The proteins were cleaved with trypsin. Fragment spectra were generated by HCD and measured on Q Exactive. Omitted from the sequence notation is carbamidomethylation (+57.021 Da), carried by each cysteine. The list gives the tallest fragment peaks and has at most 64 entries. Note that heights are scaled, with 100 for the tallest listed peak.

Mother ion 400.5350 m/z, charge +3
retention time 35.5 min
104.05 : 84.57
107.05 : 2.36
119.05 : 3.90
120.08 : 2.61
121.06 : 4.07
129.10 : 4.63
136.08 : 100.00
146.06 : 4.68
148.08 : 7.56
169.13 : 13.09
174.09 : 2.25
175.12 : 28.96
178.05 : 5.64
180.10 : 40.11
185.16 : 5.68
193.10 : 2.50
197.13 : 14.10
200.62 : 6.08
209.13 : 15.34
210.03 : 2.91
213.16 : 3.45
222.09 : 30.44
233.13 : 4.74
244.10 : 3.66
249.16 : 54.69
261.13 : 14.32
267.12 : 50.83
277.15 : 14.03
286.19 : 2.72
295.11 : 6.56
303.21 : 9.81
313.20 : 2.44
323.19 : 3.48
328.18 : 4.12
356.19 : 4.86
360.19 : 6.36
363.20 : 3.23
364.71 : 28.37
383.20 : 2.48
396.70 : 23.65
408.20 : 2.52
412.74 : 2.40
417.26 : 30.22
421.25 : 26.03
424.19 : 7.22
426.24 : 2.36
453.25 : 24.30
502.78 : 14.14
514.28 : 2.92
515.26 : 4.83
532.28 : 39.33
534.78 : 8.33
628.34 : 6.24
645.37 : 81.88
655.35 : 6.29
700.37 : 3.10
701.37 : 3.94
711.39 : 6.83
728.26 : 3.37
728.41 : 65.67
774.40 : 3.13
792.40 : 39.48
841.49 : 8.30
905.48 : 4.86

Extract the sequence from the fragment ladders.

The precursor at m/z 400.5350, charge 3+, has a neutral mass of 1198.583 Da.

y ions: C-terminus first, starting mass water plus a proton (19.018):
y1 175.12: +156.10 = R
y2 303.21: +128.09 = K
y3 417.26: +114.05 = N
y4 532.28: +115.02 = D
y5 645.37: +113.09 = L/I
y6 792.40: +147.03 = M(+15.99)
y7 905.48: +113.08 = L/I
From the end of the y ladder to the whole peptide (MH+): 294.11 = maybe F + M(+15.99), or M + Y; order not shown

b-ion series, N-terminus onward, starting at 1.007 (a proton):
b2 295.11: +294.10 = maybe F + M(+15.99), or M + Y; order not shown
b3 408.20: +113.09 = L/I

These singly charged ions give only part of the sequence: [gap 294.10]LM(+15.99)LDNKR. Read L as L or I.

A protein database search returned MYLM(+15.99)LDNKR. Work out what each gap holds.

294.10: MY, 294.104 by calculation
Total: 1198.584 Da calculated, 1198.583 Da from the precursor.

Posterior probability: 99%
Peaks accounted for: 104.05 imm. M; 136.08 imm. Y; 175.12 y1; 200.62 y3-NH3(2+); 209.13 y3(2+); 233.13 internal-LM(+15.99)-CO; 249.16 internal-YL-CO; 261.13 internal-LM(+15.99); 267.12 a2; 277.15 internal-YL; 286.19 y2-NH3; 295.11 b2; 303.21 y2; 323.19 y5(2+); 364.71 y6-CH4SO(2+); 396.70 y6(2+); 408.20 b3; 417.26 y3; 421.25 y7-CH4SO(2+); 424.19 internal-YLM(+15.99); 453.25 y7(2+); 502.78 y8-CH4SO(2+); 514.28 y4-H2O; 515.26 y4-NH3; 532.28 y4; 534.78 y8(2+); 628.34 y5-NH3; 645.37 y5; 728.41 y6-CH4SO; 774.40 y6-H2O; 792.40 y6; 841.49 y7-CH4SO; 905.48 y7